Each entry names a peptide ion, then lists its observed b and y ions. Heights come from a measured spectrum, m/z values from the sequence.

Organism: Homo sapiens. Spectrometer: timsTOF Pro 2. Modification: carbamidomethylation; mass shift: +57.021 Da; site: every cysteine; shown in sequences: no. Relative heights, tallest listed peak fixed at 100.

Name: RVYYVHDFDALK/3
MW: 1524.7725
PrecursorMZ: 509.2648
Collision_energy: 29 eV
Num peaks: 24
256.177 36 b2
260.197 34 y2
331.234 49 y3
409.719 61 b6 2+
419.240 43 b3
423.211 37 y7 2+
446.261 23 y4
467.233 47 b7 2+
472.745 49 y8 2+
540.767 39 b8 2+
582.303 85 b4
593.329 51 y5
598.280 96 b9 2+
633.799 55 b10 2+
635.809 32 y10 2+
681.372 100 b5
685.343 49 y11 2+
690.341 38 b11 2+
708.356 43 y6
818.431 7 b6
845.415 34 y7
1080.526 9 b8
1195.553 38 b9
1266.590 21 b10

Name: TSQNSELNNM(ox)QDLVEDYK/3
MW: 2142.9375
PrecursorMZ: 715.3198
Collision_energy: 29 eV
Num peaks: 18
431.188 64 b4
518.221 41 b5
554.246 66 y4
578.763 83 y9 2+
635.785 87 y10 2+
647.263 26 b6
653.314 48 y5
692.806 56 y11 2+
749.348 87 y12 2+
766.398 40 y6
813.869 44 y13 2+
857.385 64 y14 2+
874.390 8 b8
881.425 100 y7
914.407 22 y15 2+
978.436 32 y16 2+
1009.484 61 y8
1263.527 9 b11

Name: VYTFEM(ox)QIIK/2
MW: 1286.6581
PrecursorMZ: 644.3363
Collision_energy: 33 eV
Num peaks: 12
263.139 33 b2
364.187 55 b3
373.281 38 y3
501.340 26 y4
640.298 13 b5
648.375 38 y5
777.417 61 y6
787.333 35 b6
915.392 25 b7
924.486 71 y7
1025.534 100 y8
1188.597 22 y9

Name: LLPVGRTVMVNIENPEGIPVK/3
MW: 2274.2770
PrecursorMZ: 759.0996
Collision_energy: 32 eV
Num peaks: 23
227.175 100 b2
343.234 45 y3
370.221 81 y7 2+
427.243 77 y8 2+
484.292 27 b9 2+
491.764 84 y9 2+
533.826 55 b10 2+
590.847 85 b11 2+
642.382 39 y6
647.389 96 b12 2+
739.435 98 y7
853.478 61 y8
910.490 79 b17 2+
927.001 69 y17 2+
967.576 75 b9
982.520 51 y9
1025.062 70 y19 2+
1065.093 62 b20 2+
1066.644 77 b10
1081.604 63 y20 2+
1095.604 25 y10
1180.687 13 b11
1209.647 11 y11

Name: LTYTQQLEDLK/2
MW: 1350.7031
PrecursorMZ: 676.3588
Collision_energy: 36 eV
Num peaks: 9
375.224 100 y3
504.266 69 y4
617.350 53 y5
735.367 60 b6
745.409 95 y6
873.468 75 y7
974.515 70 y8
1137.579 35 y9
1238.626 16 y10

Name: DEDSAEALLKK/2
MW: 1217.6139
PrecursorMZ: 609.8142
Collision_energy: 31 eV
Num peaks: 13
245.077 53 b2
360.104 40 b3
388.292 100 y3
501.376 15 y4
518.173 60 b5
572.413 42 y5
647.216 15 b6
701.456 60 y6
718.253 26 b7
772.493 31 y7
831.337 26 b8
859.525 37 y8
974.552 38 y9

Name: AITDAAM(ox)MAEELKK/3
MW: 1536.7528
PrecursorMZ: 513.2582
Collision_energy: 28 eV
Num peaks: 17
388.292 31 y3
424.731 73 y7 2+
472.240 7 b5
517.334 30 y4
533.767 45 y9 2+
543.277 48 b6
569.286 39 y10 2+
626.799 100 y11 2+
646.377 53 y5
677.323 53 y12 2+
690.313 38 b7
717.414 80 y6
848.455 39 y7
995.490 24 y8
1066.527 29 y9
1137.564 34 y10
1252.591 24 y11

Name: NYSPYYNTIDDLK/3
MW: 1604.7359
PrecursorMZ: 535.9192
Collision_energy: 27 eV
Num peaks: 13
260.197 48 y2
462.198 34 b4
490.251 27 y4
572.780 66 y9 2+
603.335 92 y5
621.306 100 y10 2+
625.262 51 b5
704.383 56 y6
788.325 29 b6
818.425 69 y7
981.489 21 y8
1003.416 38 b8
1144.552 42 y9

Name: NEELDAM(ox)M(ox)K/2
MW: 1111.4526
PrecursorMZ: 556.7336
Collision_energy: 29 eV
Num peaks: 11
244.093 51 b2
294.148 27 y2
373.135 38 b3
441.184 41 y3
486.219 41 b4
512.221 29 y4
627.248 96 y5
672.284 23 b6
740.332 71 y6
869.374 100 y7
998.417 24 y8

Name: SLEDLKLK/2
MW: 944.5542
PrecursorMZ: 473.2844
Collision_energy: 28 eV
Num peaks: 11
260.197 22 y2
330.166 7 b3
388.292 41 y3
445.193 20 b4
501.376 22 y4
558.277 19 b5
616.403 37 y5
686.372 28 b6
745.445 100 y6
799.456 17 b7
858.529 20 y7

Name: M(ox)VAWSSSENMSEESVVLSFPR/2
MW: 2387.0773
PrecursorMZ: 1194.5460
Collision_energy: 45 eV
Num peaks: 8
318.148 100 b3
591.260 93 b5
619.356 85 y5
718.425 85 y6
817.493 46 y7
904.525 61 y8
1249.642 37 y11
1670.667 19 b15